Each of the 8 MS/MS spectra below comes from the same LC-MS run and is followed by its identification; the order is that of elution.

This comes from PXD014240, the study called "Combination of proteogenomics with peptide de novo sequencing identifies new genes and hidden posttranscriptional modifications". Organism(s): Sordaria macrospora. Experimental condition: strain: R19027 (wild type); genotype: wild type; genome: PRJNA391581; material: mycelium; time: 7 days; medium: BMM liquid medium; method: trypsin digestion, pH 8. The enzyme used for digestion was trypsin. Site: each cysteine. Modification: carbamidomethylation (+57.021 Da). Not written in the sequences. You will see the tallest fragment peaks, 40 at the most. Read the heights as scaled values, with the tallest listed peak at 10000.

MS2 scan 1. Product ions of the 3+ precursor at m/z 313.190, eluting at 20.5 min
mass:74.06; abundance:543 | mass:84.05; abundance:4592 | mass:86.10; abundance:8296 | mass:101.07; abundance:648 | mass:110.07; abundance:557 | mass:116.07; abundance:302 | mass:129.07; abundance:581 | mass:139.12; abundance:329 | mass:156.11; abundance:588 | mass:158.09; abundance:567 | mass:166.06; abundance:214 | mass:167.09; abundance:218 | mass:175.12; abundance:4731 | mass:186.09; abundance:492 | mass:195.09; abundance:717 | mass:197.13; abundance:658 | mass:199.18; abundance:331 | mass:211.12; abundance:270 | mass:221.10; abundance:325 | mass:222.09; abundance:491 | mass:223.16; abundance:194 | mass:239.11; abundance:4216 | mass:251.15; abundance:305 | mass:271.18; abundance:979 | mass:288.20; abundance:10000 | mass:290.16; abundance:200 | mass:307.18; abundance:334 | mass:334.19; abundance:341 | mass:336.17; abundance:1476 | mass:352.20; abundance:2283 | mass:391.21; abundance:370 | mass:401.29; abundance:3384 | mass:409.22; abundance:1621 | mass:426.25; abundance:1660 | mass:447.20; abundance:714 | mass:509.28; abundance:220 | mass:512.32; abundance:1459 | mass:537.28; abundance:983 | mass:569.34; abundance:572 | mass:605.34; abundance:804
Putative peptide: THLGQLLR [secure]
Fragment assignments: 175.12 y1, 288.20 y2, 401.29 y3, 239.11 b2, 352.20 b3, 409.22 b4, 537.28 b5, 158.09 y1-NH3, 271.18 y2-NH3, 512.32 y4-NH3, 569.34 y5-NH3, 221.10 b2-H2O, 334.19 b3-H2O, 391.21 b4-H2O, 74.06 a1, 211.12 a2, 509.28 a5, 186.09 internal GQ, 223.16 internal HL-CO, 251.15 internal HL, 84.05 Q-NH3 immonium, 86.10 L/I immonium, 101.07 Q immonium, 110.07 H immonium

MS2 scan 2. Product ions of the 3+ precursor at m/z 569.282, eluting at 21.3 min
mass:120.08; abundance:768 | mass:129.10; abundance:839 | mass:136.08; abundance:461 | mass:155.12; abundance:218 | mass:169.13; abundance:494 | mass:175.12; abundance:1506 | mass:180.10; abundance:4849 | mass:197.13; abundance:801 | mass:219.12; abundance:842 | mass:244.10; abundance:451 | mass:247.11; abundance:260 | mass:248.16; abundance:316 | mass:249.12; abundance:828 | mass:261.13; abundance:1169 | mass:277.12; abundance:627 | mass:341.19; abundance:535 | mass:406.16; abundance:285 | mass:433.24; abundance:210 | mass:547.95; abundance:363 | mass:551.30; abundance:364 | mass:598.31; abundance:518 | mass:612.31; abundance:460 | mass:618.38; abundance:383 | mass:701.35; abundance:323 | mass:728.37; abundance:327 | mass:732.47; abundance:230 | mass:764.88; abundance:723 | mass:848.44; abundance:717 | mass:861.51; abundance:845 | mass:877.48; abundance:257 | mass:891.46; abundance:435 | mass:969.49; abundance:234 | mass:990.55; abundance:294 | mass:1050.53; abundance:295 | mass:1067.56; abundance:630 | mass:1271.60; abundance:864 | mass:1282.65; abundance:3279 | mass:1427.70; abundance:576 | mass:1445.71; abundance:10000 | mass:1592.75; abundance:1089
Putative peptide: LM[+15.9949]YSQTTPRPAGPDR [secure]
Fragment assignments: 175.12 y1, 612.31 y6, 433.24 y8(2+), 1067.56 y10, 598.31 y11(2+), 1282.65 y12, 1445.71 y13, 1592.75 y14, 261.13 b2, 848.44 y8-NH3, 1050.53 y10-NH3, 1427.70 y13-H2O, 197.13 b2-CH4SO, 547.95 precursor-CH4SO(3+), 136.08 Y immonium

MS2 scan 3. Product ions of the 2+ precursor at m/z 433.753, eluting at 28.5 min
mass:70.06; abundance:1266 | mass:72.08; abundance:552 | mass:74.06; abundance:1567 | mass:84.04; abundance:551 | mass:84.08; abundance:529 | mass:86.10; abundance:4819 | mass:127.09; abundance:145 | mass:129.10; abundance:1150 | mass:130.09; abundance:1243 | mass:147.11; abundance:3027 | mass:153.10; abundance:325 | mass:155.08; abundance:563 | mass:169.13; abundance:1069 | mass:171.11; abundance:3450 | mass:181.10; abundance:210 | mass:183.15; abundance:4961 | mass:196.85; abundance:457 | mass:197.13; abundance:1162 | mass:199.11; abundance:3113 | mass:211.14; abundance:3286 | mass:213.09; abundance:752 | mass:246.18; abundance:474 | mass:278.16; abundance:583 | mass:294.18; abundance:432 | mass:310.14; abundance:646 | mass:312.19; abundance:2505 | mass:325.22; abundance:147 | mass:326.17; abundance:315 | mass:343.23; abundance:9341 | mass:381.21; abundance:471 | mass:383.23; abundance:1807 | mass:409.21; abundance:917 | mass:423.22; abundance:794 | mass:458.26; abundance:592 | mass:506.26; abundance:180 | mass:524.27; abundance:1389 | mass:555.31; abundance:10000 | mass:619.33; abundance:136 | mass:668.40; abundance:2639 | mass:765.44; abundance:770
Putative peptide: TPLPDPVK [secure]
Fragment assignments: 147.11 y1, 246.18 y2, 343.23 y3, 458.26 y4, 555.31 y5, 278.16 y5(2+), 668.40 y6, 765.44 y7, 383.23 y7(2+), 199.11 b2, 312.19 b3, 524.27 b5, 129.10 y1-H2O, 130.09 y1-NH3, 325.22 y3-H2O, 181.10 b2-H2O, 294.18 b3-H2O, 506.26 b5-H2O, 74.06 a1, 171.11 a2, 169.13 internal PV-CO, 183.15 internal PL-CO, 197.13 internal PV, 211.14 internal PL, 213.09 internal PD, 310.14 internal PDP, 326.17 internal LPD, 409.21 internal PDPV, 423.22 internal PLPD, 72.08 V immonium, 84.08 K-NH3 immonium, 86.10 L/I immonium

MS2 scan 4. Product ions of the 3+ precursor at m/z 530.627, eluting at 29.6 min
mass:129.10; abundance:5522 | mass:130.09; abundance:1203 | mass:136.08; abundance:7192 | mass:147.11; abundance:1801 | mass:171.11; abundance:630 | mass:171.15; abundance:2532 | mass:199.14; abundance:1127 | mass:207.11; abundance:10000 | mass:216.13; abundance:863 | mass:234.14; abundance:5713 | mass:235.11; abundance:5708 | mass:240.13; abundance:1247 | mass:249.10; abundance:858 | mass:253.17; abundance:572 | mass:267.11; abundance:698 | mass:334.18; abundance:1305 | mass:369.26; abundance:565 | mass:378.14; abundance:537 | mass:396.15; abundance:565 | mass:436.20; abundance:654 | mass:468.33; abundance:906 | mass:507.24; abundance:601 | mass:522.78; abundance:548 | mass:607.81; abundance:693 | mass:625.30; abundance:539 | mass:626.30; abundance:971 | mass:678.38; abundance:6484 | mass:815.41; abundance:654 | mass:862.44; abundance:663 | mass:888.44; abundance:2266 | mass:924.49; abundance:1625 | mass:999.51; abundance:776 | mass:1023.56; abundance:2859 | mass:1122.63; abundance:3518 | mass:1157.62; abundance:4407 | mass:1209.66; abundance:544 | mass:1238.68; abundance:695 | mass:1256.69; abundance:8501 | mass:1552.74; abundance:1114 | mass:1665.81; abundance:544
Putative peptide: AYVVLRPGVQASDSK [secure]
Fragment assignments: 147.11 y1, 234.14 y2, 436.20 y4, 507.24 y5, 888.44 y9, 522.78 y10(2+), 1157.62 y11, 1256.69 y12, 678.38 y13(2+), 235.11 b2, 334.18 b3, 129.10 y1-H2O, 130.09 y1-NH3, 216.13 y2-H2O, 1238.68 y12-H2O, 207.11 a2, 171.15 internal VV-CO, 199.14 internal VV, 369.26 internal VLR, 468.33 internal VVLR, 136.08 Y immonium

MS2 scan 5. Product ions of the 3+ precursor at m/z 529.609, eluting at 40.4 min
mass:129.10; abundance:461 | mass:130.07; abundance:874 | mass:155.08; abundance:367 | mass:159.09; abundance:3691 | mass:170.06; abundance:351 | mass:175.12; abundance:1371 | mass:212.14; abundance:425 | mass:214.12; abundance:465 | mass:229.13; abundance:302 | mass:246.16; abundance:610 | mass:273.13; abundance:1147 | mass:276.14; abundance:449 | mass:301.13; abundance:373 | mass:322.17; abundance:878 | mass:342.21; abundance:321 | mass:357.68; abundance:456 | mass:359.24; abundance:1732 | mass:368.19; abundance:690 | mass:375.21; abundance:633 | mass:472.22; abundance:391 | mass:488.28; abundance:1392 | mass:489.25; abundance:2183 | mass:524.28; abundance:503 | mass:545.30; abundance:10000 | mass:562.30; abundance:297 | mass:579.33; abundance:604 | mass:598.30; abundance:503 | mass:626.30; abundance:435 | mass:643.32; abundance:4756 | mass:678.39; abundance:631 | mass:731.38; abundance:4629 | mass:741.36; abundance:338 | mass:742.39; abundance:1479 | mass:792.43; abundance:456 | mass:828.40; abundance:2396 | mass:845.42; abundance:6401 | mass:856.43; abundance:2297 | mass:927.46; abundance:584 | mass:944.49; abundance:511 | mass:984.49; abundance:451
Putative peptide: M[+15.9949]KVNPGVNWGELAR [secure]
Fragment assignments: 175.12 y1, 246.16 y2, 359.24 y3, 488.28 y4, 545.30 y5, 731.38 y6, 845.42 y7, 944.49 y8, 276.14 b2, 375.21 b3, 489.25 b4, 643.32 b6, 322.17 b6(2+), 742.39 b7, 229.13 y2-NH3, 342.21 y3-NH3, 357.68 y6-NH3(2+), 828.40 y7-NH3, 927.46 y8-NH3, 984.49 y9-NH3, 598.30 y11-NH3(2+), 212.14 b2-CH4SO, 472.22 b4-NH3, 579.33 b6-CH4SO, 626.30 b6-NH3, 678.39 b7-CH4SO, 792.43 b8-CH4SO, 155.08 internal PG, 214.12 internal VN, 273.13 internal NW-CO, 301.13 internal NW, 368.19 internal VNPG, 159.09 W immonium

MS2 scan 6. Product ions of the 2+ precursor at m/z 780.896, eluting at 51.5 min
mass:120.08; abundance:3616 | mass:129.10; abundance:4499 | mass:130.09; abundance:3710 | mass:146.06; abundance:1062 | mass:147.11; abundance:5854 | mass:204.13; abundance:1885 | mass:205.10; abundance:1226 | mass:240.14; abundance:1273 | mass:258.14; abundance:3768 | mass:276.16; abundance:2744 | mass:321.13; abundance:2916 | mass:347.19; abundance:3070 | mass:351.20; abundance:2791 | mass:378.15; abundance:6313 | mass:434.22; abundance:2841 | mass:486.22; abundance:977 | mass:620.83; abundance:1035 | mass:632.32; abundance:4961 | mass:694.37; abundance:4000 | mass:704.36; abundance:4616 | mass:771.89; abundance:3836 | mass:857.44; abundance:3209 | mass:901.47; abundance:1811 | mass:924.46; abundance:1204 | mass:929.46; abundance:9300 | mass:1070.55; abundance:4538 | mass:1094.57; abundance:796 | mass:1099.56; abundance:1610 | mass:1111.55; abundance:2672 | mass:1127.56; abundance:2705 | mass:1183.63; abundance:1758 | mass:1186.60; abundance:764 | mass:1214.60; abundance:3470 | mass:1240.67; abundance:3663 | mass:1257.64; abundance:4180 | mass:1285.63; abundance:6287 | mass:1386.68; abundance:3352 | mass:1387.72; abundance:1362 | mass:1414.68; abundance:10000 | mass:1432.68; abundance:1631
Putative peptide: [+42.0106]-MFGLGRPQPTSAEK [secure]
Fragment assignments: 147.11 y1, 276.16 y2, 347.19 y3, 434.22 y4, 632.32 y6, 857.44 y8, 1070.55 y10, 1183.63 y11, 1240.67 y12, 620.83 y12(2+), 1387.72 y13, 694.37 y13(2+), 321.13 b2, 378.15 b3, 704.36 b6, 929.46 b8, 1127.56 b10, 1214.60 b11, 1285.63 b12, 1414.68 b13, 129.10 y1-H2O, 130.09 y1-NH3, 258.14 y2-H2O, 146.06 a1, 901.47 a8, 1186.60 a11, 1257.64 a12, 1386.68 a13, 771.89 precursor-H2O(2+), 205.10 internal FG, 486.22 internal PTSAE

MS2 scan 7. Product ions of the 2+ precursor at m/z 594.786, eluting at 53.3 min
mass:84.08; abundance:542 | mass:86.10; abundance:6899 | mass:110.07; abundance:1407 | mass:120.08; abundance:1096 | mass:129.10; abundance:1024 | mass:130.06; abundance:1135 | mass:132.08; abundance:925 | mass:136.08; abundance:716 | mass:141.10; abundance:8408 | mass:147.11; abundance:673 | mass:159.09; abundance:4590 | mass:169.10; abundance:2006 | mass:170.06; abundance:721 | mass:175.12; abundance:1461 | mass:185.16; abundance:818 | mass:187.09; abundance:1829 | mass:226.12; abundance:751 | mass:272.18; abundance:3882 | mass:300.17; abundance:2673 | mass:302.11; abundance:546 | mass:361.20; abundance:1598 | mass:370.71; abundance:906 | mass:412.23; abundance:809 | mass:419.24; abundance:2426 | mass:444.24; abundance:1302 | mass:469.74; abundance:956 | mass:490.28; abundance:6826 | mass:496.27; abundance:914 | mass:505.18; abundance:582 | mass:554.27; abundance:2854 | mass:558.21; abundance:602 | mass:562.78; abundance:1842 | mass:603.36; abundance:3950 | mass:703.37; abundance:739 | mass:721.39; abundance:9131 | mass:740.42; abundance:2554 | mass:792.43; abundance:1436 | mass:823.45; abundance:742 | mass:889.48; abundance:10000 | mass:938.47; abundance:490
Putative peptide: WDM[+15.9949]HIAPFR [secure]
Fragment assignments: 175.12 y1, 419.24 y3, 490.28 y4, 603.36 y5, 740.42 y6, 370.71 y6(2+), 302.11 b2, 562.78 precursor-CH4SO(2+), 86.10 L/I immonium, 110.07 H immonium, 120.08 F immonium, 159.09 W immonium

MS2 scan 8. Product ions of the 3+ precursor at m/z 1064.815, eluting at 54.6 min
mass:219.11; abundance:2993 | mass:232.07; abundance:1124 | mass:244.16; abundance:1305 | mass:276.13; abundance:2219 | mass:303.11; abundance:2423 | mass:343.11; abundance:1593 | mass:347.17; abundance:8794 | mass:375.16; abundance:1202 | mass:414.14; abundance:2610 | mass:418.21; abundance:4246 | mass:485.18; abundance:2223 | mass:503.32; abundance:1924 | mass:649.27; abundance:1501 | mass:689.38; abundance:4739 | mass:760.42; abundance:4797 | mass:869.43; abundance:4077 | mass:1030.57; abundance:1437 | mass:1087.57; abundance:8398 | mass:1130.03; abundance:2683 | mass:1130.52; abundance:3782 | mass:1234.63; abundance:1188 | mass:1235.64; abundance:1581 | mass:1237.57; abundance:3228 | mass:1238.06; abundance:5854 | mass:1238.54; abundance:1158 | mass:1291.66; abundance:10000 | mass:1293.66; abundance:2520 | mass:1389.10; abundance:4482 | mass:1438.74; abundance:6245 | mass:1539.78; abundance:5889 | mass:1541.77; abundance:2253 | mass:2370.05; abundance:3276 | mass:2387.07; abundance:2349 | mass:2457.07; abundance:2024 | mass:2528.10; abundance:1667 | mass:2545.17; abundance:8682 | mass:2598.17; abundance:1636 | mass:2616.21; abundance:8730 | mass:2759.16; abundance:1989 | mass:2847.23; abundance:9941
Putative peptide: AFQACAASQGCCNNLTFGFGGNVAGEKEVK [probable]
Fragment assignments: 503.32 y4, 689.38 y6, 760.42 y7, 1087.57 y11, 1234.63 y12, 1291.66 y13, 1438.74 y14, 1539.78 y15, 347.17 b3, 418.21 b4, 649.27 b6, 2598.17 y25-NH3, 232.07 internal AC, 276.13 internal FQ, 303.11 internal ACA, 1235.64 y12 M+1